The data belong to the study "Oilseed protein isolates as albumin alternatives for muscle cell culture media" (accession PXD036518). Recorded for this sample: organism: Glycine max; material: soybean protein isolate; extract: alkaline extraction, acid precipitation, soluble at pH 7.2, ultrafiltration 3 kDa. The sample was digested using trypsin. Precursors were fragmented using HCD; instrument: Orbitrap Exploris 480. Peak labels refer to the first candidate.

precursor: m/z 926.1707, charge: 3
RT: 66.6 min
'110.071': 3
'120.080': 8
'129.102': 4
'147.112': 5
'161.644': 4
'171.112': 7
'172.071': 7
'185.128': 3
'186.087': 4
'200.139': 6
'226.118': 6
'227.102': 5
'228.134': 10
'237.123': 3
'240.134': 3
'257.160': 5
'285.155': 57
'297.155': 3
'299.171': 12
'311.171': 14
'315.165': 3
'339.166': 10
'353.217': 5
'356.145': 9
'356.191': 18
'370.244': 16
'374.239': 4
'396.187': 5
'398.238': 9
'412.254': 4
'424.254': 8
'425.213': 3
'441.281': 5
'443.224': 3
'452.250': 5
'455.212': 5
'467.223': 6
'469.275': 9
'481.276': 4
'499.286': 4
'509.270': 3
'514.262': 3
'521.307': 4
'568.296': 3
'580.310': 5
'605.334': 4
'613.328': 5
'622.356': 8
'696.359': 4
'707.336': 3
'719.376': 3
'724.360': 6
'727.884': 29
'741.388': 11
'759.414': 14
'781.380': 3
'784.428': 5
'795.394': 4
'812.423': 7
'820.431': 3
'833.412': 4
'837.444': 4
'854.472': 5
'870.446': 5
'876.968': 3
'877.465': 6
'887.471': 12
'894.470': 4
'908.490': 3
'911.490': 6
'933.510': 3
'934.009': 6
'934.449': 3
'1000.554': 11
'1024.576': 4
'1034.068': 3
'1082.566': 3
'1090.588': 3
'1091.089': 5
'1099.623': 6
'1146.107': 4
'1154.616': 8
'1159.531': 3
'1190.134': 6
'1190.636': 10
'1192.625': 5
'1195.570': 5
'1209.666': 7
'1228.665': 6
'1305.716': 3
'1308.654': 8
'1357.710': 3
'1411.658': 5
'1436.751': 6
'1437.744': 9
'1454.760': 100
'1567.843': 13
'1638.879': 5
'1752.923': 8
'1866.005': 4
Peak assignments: immonium H (110.07); immonium F (120.08); y1-H2O (129.10); y1 (147.11); b2 (171.11); internal GN (172.07); internal LA (185.13); internal AN (186.09); internal NL-CO (200.14); internal PE (227.10); internal NL (228.13); a3 (257.16); b3 (285.16); internal NSL-H2O (297.16); internal NLA (299.17); internal NSL (315.17); internal PEE (356.15); internal GNLA (356.19); a4 (370.24); y3 (374.24); b4 (398.24); internal LLNA (412.25); a5 (441.28); b5-NH3 (452.25); internal PEEV (455.21); b5 (469.28); b6-NH3 (509.27); y4 (521.31); internal PEEVI (568.30); b7-NH3 (580.31); y5-NH3 (605.33); y5 (622.36); internal PEEVIQ (696.36); y12-NH3 2+ (719.38); y12 2+ (727.88); y6 (759.41); b9-NH3 (781.38); y13 2+ (784.43); y7-NH3 (870.45); y15 2+ (876.97); y15 2+ isotope (877.47); y7 (887.47); b10-NH3 (894.47); b10 (911.49); y16 2+ (933.51); y16 2+ isotope (934.01); y8 (1000.55); b11 (1024.58); y19 2+ (1090.59); y19 2+ isotope (1091.09); y9 (1099.62); y21-NH3 2+ (1146.11); y21 2+ (1154.62); y22 2+ (1190.13); y22 2+ isotope (1190.64); b13-NH3 (1192.63); b13 (1209.67); y10 (1228.67); b14-NH3 (1305.72); y11 (1357.71); y12-H2O (1436.75); y12-NH3 (1437.74); y12 (1454.76); y13 (1567.84); y14 (1638.88); y15 (1752.92); y16 (1866.01)
Peptide: IGNLAGANSLLNALPEEVIQHTFNLK
Est. probability: 99%
Monoisotopic mass: 2775.4919 Da; Mass error: -0.6 ppm; Explained intensity: 78%; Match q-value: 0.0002; Protein's organism: Glycine max; Termini: one end was not made by the enzyme